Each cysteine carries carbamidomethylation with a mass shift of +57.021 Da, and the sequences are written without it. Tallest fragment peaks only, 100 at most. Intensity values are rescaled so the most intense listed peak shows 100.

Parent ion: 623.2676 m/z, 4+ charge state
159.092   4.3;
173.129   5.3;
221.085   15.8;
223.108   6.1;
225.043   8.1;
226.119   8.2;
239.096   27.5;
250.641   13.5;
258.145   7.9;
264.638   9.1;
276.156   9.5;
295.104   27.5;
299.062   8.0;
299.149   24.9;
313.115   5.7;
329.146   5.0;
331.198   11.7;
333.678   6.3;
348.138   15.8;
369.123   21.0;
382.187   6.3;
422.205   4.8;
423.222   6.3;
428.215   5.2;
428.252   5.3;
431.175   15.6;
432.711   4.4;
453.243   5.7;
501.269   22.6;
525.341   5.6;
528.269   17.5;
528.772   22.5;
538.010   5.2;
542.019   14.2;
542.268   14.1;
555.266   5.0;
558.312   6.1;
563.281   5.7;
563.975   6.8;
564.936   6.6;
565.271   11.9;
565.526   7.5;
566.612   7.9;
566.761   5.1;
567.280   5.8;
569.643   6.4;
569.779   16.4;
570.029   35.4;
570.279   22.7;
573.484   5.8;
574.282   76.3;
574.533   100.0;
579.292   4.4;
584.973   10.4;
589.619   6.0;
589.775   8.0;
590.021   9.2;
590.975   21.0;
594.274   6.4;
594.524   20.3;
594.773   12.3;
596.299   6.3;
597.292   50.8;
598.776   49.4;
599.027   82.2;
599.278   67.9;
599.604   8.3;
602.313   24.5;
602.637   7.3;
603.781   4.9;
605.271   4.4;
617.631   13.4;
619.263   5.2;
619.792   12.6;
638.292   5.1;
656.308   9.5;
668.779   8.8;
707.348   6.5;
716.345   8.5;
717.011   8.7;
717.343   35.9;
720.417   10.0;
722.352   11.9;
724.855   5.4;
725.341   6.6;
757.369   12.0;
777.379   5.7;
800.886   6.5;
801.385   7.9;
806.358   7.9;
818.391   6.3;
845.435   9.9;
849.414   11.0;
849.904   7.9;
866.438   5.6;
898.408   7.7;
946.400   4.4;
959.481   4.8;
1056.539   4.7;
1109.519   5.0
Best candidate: SRFHS[+79.9663]PSTTWS[+79.9663]PNKDTPQEK
Conf.: 90%
Modifications: phosphorylation on S5 and phosphorylation on S11
Elemental formula: C101H154N30O40P2
Theoretical neutral mass: 2489.0414 Da
Matched intensity: 40%
Measured neutral mass: 2489.041 Da
Ions assigned:
  599.027 precursor-98(4+) 13C
  599.278 precursor-98(4+) 13C2
  597.292 b5-98
  598.776 precursor-98(4+)
  717.343 y6
  299.149 b5-98(2+)
  602.313 y5
  501.269 y4
  528.772 y9(2+)
  528.269 b4
  348.138 b5(2+)
  431.175 b7-18(2+)
  757.369 y13-98(2+)
  849.414 y15-98(2+)
  845.435 y7
  276.156 y2
  264.638 b4(2+)
  668.779 b11-98(2+)
  258.145 y2-18
  849.904 y15-98(2+) 13C
  806.358 y13(2+)
  801.385 y14-98(2+) 13C
  898.408 y15(2+)
  800.886 y14-98(2+)
  423.222 y7(2+)
  563.281 y10-98(2+)
  959.481 y8
  1056.539 y9
  159.092 imm W

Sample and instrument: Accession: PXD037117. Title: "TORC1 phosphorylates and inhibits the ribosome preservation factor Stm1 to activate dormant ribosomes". Species listed for the study: Saccharomyces cerevisiae and Homo sapiens. Sample conditions: extract: phosphopeptides (Fe(III)-IMAC enrichment). These spectra were measured on Orbitrap Fusion Lumos.